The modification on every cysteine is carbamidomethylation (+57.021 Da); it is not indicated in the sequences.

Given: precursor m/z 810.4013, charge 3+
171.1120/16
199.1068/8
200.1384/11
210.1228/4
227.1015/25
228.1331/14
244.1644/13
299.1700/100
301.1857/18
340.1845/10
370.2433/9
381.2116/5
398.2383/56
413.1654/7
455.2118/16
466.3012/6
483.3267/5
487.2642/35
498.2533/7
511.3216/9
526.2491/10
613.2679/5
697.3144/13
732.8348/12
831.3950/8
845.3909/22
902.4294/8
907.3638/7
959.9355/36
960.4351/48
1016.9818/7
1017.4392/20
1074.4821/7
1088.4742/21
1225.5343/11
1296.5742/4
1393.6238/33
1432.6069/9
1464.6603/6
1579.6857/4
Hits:
1) GIQVIPEIDAPAHAGN(deam)GWDWGPK | 0.98
Modified residues: deamidation on N16 | Monoisotopic mass: 2428.1812 Da | Mass error: +0.4 ppm | Measured neutral mass: 2428.182 Da | Residues the ladder does not order: G1-I2, P6-I8, G15-N16, G17-D19, P22-K23
What each peak is:
b2: 171.11
internal PE-CO: 199.11
internal QV-CO: 200.14
internal PE: 227.10
internal QV: 228.13
y2: 244.16
b3: 299.17
y3: 301.19
internal IPE: 340.18
a4: 370.24
b4-NH3: 381.21
b4: 398.24
internal PEID: 455.21
a5: 483.33
y4: 487.26
b5: 511.32
internal PEIDA: 526.25
y11^2: 613.27
y13^2: 697.31
y14^2: 732.83
y7: 845.39
y18^2: 959.94
y18^2 isotope: 960.44
y9: 1017.44
y10: 1088.47
y11: 1225.53
y12: 1296.57
y13: 1393.62
y14: 1464.66
y15: 1579.69

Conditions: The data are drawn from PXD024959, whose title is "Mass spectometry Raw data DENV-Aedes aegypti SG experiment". Species in the dataset: Aedes aegypti and Dengue virus. Digestion of the proteins employed trypsin.